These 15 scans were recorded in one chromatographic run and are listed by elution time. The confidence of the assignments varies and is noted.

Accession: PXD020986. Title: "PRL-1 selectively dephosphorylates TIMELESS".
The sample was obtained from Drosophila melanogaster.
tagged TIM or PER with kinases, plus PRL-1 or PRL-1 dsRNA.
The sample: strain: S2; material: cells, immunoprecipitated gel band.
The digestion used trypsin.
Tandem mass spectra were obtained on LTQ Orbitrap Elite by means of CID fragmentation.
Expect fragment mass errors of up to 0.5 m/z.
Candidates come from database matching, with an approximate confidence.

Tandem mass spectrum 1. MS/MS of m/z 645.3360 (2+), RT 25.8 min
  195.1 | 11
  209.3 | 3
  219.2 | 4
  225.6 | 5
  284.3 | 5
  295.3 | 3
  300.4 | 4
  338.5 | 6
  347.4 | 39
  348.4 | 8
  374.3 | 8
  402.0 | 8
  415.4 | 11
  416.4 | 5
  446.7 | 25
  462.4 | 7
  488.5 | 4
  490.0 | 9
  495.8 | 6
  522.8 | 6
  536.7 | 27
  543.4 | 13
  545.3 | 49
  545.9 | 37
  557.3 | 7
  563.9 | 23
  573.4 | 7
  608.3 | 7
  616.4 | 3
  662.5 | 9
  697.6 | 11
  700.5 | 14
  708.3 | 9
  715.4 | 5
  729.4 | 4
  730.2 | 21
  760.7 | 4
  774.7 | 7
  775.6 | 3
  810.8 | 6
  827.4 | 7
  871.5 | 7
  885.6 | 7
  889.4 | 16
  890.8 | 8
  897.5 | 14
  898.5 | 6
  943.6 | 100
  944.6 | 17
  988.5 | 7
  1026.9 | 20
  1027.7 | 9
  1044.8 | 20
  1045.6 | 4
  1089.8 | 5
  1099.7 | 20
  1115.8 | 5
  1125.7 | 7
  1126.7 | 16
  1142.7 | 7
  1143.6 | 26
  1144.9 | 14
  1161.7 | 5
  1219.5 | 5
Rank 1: AETVSRPSDTVK - very high, 99%
Identified fragments: b9 943.6; y10++ 545.3; y3 347.4; y10-H2O++ 536.7; b11 1143.6; b10 1044.8; b9 isotope 944.6; b11-NH3 1126.7; y8 889.4; y7++ 402.0; b11-H2O 1125.7; y8-H2O 871.5; y9 988.5; y4 462.4; a11 1115.8; b3-H2O 284.3; y10 1089.8; b5 488.5; b10 isotope 1045.6

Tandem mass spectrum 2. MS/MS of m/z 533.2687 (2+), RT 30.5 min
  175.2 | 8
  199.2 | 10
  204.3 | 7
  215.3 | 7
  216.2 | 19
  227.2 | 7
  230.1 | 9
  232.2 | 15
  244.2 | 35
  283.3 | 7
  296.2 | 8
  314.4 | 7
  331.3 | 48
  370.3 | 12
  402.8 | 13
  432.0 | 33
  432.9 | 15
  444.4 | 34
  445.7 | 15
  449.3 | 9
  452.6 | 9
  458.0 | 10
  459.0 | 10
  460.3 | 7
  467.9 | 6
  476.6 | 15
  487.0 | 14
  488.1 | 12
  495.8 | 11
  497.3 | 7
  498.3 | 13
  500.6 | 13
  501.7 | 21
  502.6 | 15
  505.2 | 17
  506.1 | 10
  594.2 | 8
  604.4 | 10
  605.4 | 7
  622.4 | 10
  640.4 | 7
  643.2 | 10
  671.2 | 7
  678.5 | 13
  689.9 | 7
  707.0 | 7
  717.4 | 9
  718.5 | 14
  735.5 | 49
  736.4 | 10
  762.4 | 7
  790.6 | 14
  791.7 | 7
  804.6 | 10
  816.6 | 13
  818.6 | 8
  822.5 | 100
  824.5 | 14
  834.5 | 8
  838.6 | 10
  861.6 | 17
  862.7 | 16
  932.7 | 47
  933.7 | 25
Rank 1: GE[+57.0215]SGYAIVGR - low, 40%; or [+57.0215]-GESGYAIVGR - very low, 30%
The fragments leave the site open.
Identified fragments for the first candidate: y8 822.5; y7 735.5; y3 331.3; b2 244.2; y4 444.4; a2 216.2; y2 232.2; y7-NH3 718.5; y6 678.5; b4-H2O 370.3; b6 622.4; y8-H2O 804.6; y7 isotope 736.4; b7-H2O 717.4; b8 834.5; y1 175.2; y2-NH3 215.3; y5-H2O 497.3

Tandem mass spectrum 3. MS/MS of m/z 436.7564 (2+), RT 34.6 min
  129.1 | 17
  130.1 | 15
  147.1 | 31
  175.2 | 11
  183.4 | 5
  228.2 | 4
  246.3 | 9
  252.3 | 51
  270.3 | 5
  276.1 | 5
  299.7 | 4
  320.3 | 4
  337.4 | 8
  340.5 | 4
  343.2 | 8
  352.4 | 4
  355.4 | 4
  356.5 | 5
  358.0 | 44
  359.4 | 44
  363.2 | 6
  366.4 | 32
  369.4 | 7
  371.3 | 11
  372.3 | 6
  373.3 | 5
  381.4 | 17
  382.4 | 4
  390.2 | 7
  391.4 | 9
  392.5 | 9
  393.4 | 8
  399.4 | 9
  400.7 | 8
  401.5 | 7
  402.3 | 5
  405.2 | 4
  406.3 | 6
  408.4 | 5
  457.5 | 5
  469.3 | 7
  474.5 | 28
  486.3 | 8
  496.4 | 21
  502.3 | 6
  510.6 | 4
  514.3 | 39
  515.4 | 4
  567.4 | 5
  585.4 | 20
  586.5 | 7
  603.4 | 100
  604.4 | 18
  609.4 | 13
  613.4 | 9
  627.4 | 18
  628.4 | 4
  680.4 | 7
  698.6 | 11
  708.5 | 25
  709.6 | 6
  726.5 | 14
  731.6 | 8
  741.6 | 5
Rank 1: unassigned

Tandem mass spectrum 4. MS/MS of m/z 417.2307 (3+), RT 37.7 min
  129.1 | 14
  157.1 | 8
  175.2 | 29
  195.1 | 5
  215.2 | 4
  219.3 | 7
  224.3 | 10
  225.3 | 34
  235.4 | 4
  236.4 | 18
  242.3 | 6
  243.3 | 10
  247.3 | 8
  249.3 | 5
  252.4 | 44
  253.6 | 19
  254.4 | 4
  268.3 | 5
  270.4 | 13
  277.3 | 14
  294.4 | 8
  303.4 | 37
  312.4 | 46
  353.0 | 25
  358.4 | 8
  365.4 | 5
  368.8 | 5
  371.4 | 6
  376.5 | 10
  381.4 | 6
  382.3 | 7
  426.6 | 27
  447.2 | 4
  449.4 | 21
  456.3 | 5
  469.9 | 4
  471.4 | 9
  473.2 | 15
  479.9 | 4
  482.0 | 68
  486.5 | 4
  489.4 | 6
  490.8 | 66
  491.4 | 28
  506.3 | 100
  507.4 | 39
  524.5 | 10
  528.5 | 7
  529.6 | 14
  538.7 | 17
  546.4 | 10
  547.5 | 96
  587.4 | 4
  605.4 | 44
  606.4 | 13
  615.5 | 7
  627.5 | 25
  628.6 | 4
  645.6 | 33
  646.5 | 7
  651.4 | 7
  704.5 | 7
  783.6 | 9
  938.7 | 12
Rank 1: [+27.9949]-KLEFVVGHHR - high, 85%
Identified fragments: y4 506.3; y9++ 547.5; y8-H2O++ 482.0; y8++ 490.8; y2 312.4; y5 605.4; b2-H2O 252.4; y4 isotope 507.4; y5++ 303.4; y3++ 225.3; b5 645.6; y1 175.2; y7++ 426.6; y6++ 353.0; b5-H2O 627.5; y3 449.4; y4++ 253.6; b9++ or y9-H2O++ 538.7; b9-H2O++ or b4-NH3 529.6; a1 129.1; y5 isotope 606.4; b2 270.4; b8 938.7; b4 546.4; b7-H2O 783.6; y2-H2O or y5-H2O++ 294.4; y6 704.5; b4-H2O 528.5; b5 isotope 646.5; b3-NH3 382.3; a3 371.4; y4-NH3 489.4; b3-H2O 381.4; a2 242.3; b5-H2O isotope 628.6; b8++ 469.9

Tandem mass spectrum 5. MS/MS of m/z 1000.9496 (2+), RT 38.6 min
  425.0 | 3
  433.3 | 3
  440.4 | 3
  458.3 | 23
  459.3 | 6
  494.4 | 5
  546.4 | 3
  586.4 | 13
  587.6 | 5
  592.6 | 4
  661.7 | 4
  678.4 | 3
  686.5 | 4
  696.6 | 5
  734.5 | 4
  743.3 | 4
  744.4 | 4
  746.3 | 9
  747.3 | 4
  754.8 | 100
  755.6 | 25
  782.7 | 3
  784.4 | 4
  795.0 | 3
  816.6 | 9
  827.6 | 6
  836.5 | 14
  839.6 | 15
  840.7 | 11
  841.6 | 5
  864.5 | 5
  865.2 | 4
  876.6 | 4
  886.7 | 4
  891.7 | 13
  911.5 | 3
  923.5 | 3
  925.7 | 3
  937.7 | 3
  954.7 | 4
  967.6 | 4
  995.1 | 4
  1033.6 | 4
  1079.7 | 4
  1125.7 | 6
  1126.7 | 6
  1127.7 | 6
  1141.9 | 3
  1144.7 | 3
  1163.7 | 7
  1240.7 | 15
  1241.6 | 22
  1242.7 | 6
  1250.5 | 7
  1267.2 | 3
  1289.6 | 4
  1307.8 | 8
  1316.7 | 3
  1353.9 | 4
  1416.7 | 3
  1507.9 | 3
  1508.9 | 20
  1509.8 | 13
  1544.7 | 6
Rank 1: GDTGYPGLN[+0.9840]GNDGPVGAPGER - high, 90%; or GDTGYPGLNGN[+0.9840]DGPVGAPGER - very low, 5%
The fragments leave the site open.
Identified fragments for the first candidate: y16++ 754.8; y4 458.3; y13 1240.7; y9 839.6; y6 586.4; y4 isotope 459.3; y12 1125.7; y18++ 864.5; b5 494.4; y6 isotope 587.6; b8-H2O 743.3; b9 876.6; y16 1507.9; y4-H2O 440.4; b14 1316.7

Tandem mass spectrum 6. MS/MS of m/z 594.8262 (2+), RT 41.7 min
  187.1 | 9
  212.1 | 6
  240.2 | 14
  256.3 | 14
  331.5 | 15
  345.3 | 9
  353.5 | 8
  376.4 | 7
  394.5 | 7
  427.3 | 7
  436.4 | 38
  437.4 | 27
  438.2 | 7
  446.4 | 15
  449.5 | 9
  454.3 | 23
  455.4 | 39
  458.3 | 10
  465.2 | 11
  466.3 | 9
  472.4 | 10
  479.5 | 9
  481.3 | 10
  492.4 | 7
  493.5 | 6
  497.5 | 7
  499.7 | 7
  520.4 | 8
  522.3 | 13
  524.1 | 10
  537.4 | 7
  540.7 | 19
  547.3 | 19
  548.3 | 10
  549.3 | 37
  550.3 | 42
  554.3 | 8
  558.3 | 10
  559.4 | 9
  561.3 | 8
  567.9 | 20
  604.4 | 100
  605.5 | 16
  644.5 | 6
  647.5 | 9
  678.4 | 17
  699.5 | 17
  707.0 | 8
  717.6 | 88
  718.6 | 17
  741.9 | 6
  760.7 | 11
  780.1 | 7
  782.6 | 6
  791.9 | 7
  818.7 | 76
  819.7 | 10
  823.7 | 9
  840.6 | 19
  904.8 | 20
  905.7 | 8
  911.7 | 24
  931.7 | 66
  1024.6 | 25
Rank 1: QQ[+0.9840]LTLGTDAIK - moderate, 65%; or Q[+0.9840]QLTLGTDAIK - very low, 35%
The fragments leave the site open.
Identified fragments for the first candidate: y6 604.4; y7 717.6; y8 818.7; y9 931.7; b4-NH3 455.4; b10-H2O 1024.6; b4-H2O 454.3; b8-H2O 840.6; y5 547.3; y7-H2O 699.5; y7 isotope 718.6; y6 isotope 605.5; y3 331.5; y4 446.4; b2-H2O 240.2; b4 472.4; y8 isotope 819.7

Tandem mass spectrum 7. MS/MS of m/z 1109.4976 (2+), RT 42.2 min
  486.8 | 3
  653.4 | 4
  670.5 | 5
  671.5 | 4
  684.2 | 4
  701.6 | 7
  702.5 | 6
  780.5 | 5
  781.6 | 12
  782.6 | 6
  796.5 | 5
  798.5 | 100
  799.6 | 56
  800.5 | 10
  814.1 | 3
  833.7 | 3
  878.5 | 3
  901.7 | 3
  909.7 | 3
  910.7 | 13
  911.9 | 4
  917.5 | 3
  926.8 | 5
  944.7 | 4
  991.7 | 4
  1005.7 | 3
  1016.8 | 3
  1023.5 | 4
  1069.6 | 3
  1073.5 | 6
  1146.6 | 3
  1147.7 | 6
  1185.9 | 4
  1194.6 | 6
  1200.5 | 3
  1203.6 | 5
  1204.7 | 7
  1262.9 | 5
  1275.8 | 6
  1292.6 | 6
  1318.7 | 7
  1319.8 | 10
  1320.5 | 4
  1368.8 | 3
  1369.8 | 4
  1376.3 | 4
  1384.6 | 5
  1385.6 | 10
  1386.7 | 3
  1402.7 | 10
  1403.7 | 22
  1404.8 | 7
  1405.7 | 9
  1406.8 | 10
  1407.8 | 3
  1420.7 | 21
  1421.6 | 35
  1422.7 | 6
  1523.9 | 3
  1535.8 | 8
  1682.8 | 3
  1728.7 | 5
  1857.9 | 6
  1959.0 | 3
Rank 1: GYQTSFESN[+0.9840]GGYQPPLETNK - moderate, 70%; or GYQ[+0.9840]TSFESNGGYQPPLETNK - very low, 5%
The fragments leave the site open.
Identified fragments for the first candidate: y7 798.5; y7 isotope 799.6; b13-NH3 1403.7; b13 1420.7; y7-NH3 781.6; b13-H2O 1402.7; y13 isotope 1406.8; y13 1405.7; y12 1318.7; y6 701.6; b13-NH3 isotope 1404.8; y7-NH3 isotope 782.6; b12 1292.6; b7-NH3 796.5; y7-H2O 780.5; y10 1146.6

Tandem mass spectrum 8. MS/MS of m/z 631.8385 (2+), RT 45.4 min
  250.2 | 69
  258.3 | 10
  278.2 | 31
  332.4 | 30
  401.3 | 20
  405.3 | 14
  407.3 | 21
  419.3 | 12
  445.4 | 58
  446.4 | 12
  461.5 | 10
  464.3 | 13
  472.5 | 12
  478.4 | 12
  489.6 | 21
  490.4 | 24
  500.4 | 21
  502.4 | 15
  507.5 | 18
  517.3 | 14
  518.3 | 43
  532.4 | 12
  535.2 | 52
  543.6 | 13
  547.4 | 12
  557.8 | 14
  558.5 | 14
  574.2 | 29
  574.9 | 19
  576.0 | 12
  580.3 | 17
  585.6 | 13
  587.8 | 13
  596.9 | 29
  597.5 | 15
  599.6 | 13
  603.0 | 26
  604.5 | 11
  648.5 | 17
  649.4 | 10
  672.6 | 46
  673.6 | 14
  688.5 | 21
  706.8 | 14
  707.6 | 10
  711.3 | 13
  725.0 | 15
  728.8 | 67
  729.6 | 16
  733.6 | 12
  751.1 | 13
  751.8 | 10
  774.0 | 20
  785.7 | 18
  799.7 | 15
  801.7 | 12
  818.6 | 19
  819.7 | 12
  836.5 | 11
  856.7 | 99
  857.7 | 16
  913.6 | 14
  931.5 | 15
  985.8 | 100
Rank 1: [+57.0215]-GYEGAIGLIGQK - moderate, 65%
Identified fragments: y10 985.8; y9 856.7; a2 250.2; y7 728.8; y4 445.4; b5 535.2; b2 278.2; y3 332.4; b3 407.3; b8 818.6; b6 648.5; y9 isotope 857.7; y7 isotope 729.6; y8 799.7; b5-H2O 517.3; y5 558.5; b9-H2O 913.6; b4 464.3; b8 isotope 819.7; y2-NH3 258.3

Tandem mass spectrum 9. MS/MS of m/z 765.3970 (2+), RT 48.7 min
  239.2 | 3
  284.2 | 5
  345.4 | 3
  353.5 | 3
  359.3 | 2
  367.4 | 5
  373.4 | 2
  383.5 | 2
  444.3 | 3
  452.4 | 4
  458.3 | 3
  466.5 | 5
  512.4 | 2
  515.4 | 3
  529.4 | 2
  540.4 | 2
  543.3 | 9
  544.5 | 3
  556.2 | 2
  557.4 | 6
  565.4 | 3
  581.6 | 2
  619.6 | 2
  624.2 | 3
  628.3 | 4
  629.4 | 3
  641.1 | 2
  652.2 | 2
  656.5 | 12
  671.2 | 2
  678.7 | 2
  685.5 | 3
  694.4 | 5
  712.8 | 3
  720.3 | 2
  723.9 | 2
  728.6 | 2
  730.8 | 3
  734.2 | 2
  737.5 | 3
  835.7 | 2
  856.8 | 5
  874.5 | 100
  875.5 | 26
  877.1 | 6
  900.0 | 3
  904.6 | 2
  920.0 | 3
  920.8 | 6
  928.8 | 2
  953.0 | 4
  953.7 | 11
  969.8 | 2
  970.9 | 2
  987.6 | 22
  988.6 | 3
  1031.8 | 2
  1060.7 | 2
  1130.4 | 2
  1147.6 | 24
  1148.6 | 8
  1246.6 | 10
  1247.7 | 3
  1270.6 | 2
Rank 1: IAVVC[+57.0215]IPSED[+57.0215]ELK - very low, 30%; or IAVVC[+57.0215]IPSEDE[+57.0215]LK - very low, 25%; or IAVVC[+57.0215]IPSE[+57.0215]DELK - very low, 10%
The fragments leave the site open.
Identified fragments for the first candidate: y7 874.5; y7 isotope 875.5; y9 1147.6; y8 987.6; b6 656.5; y10 1246.6; b5 543.3; y9 isotope 1148.6; b3 284.2; y8 isotope 988.6; a5 515.4; y10 isotope 1247.7; b11 1270.6

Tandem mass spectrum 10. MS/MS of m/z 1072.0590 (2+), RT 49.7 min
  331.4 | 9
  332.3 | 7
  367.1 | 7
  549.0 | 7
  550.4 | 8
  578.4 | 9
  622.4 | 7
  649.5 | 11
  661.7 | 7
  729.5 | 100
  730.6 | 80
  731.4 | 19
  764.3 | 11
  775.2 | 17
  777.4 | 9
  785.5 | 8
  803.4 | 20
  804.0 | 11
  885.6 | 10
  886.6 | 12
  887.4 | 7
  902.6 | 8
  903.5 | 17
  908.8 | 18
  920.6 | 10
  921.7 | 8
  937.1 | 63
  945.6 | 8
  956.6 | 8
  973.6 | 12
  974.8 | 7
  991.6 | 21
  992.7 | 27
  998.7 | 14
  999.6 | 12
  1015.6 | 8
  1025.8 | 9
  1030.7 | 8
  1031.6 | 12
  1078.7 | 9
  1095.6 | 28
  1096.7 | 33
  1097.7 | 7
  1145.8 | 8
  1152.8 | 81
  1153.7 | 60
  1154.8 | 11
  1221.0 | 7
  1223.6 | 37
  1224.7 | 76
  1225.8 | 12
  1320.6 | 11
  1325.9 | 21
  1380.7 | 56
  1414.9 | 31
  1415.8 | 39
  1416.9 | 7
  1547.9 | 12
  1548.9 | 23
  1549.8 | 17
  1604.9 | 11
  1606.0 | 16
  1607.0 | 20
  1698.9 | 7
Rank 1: GDVGPIGPAGVAGPP[+15.9949]GVP[+15.9949]GIDGVR - low, 40%
Identified fragments: y7 729.5; y12 1152.8; y12 isotope 1153.7; y13 1223.6; b17 1414.9; y11 1095.6; b12 991.6; b10-H2O 803.4; y10 998.7; y17 1547.9; b12-H2O 973.6; y18 1604.9; b9 764.3; b11 920.6; y9 885.6; y3 331.4; y11-NH3 1078.7; b7-H2O 578.4; b14 1145.8; b13-H2O 1030.7; b11-H2O 902.6; b12-H2O isotope 974.8

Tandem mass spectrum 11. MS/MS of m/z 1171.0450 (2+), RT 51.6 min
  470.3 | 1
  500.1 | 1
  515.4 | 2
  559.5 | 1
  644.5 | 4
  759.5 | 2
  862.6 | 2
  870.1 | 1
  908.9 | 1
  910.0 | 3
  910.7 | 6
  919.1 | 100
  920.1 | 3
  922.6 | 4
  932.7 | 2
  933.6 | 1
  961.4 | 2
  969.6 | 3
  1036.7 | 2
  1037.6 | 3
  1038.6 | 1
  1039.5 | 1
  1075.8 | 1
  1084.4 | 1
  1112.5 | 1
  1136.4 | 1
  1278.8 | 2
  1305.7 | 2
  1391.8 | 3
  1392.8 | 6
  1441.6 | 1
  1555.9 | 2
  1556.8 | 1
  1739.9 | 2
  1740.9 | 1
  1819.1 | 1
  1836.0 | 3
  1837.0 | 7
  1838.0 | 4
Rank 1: SSTETPPSYNQLNYN[+0.9840]ENLLR - high, 85%
Identified fragments: y5 644.5; y7 922.6; y11 1391.8; y15 1836.0; y8 1036.7; y4 515.4; b12 1305.7

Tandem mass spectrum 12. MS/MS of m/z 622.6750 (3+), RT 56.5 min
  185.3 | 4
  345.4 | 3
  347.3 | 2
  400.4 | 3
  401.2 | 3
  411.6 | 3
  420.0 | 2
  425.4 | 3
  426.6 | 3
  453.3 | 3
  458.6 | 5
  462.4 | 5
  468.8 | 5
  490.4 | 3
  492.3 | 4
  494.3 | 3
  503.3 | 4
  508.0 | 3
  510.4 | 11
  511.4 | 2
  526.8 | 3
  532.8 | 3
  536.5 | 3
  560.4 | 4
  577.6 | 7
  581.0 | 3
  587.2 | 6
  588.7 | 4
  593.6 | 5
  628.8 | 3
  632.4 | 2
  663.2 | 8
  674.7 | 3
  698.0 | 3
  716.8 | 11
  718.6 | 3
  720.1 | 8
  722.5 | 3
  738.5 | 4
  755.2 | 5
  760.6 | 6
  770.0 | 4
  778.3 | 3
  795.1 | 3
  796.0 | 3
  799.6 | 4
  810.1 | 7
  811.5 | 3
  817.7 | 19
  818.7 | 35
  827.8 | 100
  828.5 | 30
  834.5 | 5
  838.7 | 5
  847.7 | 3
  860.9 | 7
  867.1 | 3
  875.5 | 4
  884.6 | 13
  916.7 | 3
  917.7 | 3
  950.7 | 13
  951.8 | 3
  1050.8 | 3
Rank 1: VIDTLHN[+0.9840]GVVGSWQVLK - high, 85%
Identified fragments: y15++ 827.8; y15-H2O++ 818.7; y7 817.7; b9 950.7; y12++ 663.2; y6 760.6; a2 185.3; y7-H2O 799.6; b9 isotope 951.8; y8 916.7

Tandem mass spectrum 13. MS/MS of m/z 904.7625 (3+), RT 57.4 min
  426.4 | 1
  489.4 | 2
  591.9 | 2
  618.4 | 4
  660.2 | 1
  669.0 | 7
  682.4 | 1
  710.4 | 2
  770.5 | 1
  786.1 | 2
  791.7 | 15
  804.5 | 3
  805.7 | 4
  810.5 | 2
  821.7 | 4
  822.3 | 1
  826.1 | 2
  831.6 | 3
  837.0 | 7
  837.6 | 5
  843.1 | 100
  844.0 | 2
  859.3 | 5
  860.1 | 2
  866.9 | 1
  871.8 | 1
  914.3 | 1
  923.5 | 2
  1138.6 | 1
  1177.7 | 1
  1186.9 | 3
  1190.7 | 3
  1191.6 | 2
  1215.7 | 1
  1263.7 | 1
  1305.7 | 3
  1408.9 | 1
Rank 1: DAP[+15.9949]GPPMWKPSINN[+0.9840]GTDLWESNLR - low, 45%; or DAPGPPM[+15.9949]WKPSINN[+0.9840]GTDLWESNLR - very low, 20%; or DAPGPP[+15.9949]MWKPSINN[+0.9840]GTDLWESNLR - very low, 5%; or DAPGP[+15.9949]PMWKPSINN[+0.9840]GTDLWESNLR - very low, 5%
The fragments leave the site open.
Identified fragments for the first candidate: y22+++ 843.1; y15++ 859.3; y5 618.4; y10 1190.7; y11 1305.7; y6 804.5; y12++ 710.4; y10 isotope 1191.6; y4 489.4

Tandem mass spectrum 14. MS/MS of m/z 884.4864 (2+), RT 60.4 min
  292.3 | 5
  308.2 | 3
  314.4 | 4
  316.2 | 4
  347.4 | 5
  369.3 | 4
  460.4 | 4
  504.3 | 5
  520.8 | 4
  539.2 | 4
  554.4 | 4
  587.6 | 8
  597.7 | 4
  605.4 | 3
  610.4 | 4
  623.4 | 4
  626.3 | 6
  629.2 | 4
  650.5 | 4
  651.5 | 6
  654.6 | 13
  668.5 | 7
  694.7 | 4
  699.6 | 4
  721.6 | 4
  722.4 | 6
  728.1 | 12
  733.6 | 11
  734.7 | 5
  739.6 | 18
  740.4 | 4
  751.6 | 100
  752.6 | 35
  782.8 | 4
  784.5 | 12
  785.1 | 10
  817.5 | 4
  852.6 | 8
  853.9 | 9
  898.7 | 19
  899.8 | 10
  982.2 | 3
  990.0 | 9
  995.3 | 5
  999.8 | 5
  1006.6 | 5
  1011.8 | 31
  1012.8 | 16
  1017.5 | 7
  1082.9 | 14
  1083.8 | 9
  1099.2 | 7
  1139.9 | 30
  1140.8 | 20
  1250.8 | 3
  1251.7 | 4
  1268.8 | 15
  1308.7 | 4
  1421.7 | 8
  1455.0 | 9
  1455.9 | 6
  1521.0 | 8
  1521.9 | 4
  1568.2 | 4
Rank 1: SILGEEGALFPH[+57.0215]IVTK - moderate, 75%
Identified fragments: y6 751.6; y6 isotope 752.6; y8 1011.8; y10 1139.9; y10 isotope 1140.8; y7 898.7; b8-H2O 739.6; y8 isotope 1012.8; y11 1268.8; y9 1082.9; y5 654.6; y14++ 784.5; y13++ 728.1; y6-H2O 733.6; y7 isotope 899.8; y13 1455.0; y9 isotope 1083.8; b13 1421.7; b9-H2O 852.6; b14 1521.0; b7-H2O 668.5; y13 isotope 1455.9; b10-H2O 999.8; y3 347.4; y12++ 699.6; b12 1308.7; y4 460.4; b14 isotope 1521.9; y14 1568.2; b3 314.4; y11-H2O 1250.8

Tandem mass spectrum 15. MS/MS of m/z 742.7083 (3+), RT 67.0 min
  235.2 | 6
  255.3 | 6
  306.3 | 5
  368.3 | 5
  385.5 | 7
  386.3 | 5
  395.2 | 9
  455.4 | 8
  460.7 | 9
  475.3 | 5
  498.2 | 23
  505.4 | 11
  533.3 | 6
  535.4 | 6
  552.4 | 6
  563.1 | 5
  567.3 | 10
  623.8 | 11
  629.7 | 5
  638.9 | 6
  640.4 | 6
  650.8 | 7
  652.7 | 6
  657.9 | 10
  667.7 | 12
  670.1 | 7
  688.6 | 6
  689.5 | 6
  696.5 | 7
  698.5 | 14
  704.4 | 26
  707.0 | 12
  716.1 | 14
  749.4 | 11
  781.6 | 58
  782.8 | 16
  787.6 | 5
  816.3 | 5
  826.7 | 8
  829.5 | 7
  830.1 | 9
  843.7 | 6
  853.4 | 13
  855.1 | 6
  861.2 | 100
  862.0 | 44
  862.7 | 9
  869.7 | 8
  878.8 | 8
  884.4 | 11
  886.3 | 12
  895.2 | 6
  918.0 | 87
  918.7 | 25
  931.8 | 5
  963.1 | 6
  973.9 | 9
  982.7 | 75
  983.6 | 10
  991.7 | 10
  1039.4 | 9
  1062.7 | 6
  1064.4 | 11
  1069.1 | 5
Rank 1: VYEIC[+57.0215]LN[+0.9840]SLAALEDIAM[+15.9949]KR - high, 95%
Identified fragments: y15++ 861.2; y16++ 918.0; y17++ 982.7; y14++ 781.6; y13-H2O++ 716.1; b15++ 853.4; y12++ 667.7; y18++ 1064.4; y11++ 623.8; b4 505.4; y6 749.4; y8 991.7; y10++ 567.3; a2 235.2; y9 1062.7